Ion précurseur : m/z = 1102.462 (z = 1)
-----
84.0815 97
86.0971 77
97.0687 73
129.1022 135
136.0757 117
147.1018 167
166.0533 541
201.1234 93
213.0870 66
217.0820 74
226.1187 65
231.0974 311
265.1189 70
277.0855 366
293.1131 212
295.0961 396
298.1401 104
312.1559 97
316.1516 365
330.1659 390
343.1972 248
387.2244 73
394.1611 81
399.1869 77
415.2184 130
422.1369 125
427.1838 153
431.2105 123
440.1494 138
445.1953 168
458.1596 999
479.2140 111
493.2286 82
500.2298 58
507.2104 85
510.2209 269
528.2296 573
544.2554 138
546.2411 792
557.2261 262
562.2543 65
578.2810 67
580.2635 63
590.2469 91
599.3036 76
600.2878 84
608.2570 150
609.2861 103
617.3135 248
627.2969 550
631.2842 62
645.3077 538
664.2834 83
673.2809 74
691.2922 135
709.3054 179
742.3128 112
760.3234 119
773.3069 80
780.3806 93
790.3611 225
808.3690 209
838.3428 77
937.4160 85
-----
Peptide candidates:
  TEVTDVYEM[+15.9949] | 99%
Elemental formula: C46H71N9O20S | Calculated mass: 1101.4536 Da | Matched intensity: 74% | Backbone bonds with an ion: 7 of 8 | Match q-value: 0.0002 | From protein: Coiled-coil domain-containing protein 28B (CCDC28B, Q9BUN5) | Observed mass: 1101.455 Da
Annotation: 166.0533 -> y1, 295.0961 -> y2, 458.1596 -> y3, 557.2261 -> y4, 773.3069 -> y6, 231.0974 -> b2, 330.1659 -> b3, 431.2105 -> b4, 546.2411 -> b5, 645.3077 -> b6, 808.3690 -> b7, 937.4160 -> b8, 277.0855 -> y2-H2O, 394.1611 -> y3-CH4SO, 440.1494 -> y3-H2O, 493.2286 -> y4-CH4SO, 608.2570 -> y5-CH4SO, 709.3054 -> y6-CH4SO, 528.2296 -> b5-H2O, 627.2969 -> b6-H2O, 790.3611 -> b7-H2O, 617.3135 -> a6, 780.3806 -> a7, 201.1234 -> int(VT), 217.0820 -> int(TD), 265.1189 -> int(YE-CO), 293.1131 -> int(YE), 298.1401 -> int(VTD-H2O), 316.1516 -> int(VTD), 415.2184 -> int(VTDV), 445.1953 -> int(EVTD), 479.2140 -> int(TDVY), 507.2104 -> int(DVYE), 136.0757 -> immonium Y

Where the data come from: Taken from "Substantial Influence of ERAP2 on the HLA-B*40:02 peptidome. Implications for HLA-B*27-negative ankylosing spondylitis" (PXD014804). The specimen is from Homo sapiens. The peptides under study were measured in the absence of a protease digestion step. Note that the data were acquired on Q Exactive with HCD fragmentation.